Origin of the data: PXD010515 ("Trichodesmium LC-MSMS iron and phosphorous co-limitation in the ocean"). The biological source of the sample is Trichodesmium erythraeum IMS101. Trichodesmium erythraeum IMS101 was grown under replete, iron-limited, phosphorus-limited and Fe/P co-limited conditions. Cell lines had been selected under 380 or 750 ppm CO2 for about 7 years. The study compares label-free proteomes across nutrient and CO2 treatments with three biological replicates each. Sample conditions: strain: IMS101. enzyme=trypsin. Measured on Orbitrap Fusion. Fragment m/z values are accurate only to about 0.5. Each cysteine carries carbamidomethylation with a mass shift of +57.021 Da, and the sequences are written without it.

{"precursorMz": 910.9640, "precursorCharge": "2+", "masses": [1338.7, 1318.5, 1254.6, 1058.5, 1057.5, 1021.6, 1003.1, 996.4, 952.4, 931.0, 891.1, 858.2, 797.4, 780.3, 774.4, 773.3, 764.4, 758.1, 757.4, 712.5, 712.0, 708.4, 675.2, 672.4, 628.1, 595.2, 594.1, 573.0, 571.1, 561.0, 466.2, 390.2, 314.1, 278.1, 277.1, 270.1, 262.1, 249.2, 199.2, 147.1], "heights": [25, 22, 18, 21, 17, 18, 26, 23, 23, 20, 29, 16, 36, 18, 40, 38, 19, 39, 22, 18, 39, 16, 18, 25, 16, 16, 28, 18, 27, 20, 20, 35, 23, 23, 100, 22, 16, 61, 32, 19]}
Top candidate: IYLINM(+15.99)GNITTNYFK, 0.99
Mods: oxidation on M6
Molecular formula: C84H129N19O24S
Monoisotopic mass: 1819.9179 Da
Explained intensity: 34%
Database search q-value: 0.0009
From protein: Tetratricopeptide TPR_2 (Tery_0626, Q118K6)
Precursor neutral mass: 1819.913 Da
Order not shown by the fragments: I1-Y2, N5-M6, G7-I9, N12-F14
Peak labels: y1 at 147.1 | a2 at 249.2 | b2 at 277.1 | b3 at 390.2 | y4 at 571.1 | y5 at 672.4 | b6 at 764.4 | y6 at 773.3 | y9 at 1057.5 | y11 at 1318.5